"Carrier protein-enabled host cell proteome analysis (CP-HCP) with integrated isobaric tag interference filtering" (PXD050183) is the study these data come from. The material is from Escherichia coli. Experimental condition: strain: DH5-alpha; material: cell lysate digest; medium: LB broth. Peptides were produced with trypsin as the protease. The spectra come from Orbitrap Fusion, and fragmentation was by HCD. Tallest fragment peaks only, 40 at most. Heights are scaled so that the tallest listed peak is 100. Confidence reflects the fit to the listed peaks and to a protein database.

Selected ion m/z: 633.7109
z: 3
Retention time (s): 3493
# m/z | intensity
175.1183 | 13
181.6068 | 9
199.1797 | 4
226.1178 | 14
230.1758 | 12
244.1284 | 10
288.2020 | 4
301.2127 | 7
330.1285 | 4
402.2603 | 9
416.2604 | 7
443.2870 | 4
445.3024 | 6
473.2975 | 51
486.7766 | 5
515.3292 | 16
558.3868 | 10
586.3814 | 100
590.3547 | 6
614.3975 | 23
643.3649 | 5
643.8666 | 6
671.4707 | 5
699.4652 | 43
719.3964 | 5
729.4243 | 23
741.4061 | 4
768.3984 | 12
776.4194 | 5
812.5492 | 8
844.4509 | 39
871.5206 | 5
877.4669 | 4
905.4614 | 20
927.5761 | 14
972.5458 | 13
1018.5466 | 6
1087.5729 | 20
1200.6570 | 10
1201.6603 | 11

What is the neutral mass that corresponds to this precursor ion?
That works out to 1898.111 Da: (m/z − 1.00728) × 3.

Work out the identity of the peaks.
175.12 → y1
288.20 → y2
416.26 → y3
515.33 → y4
614.40 → y5
729.42 → y6
844.45 → y7
244.13 → b3
643.36 → b10^2+
226.12 → b3-H2O
330.13 → int DDV
643.87 → b10^2+ isotope

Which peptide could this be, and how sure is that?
{"ATALILDK(tmt)DDVVQLR": "near certain, 99%"}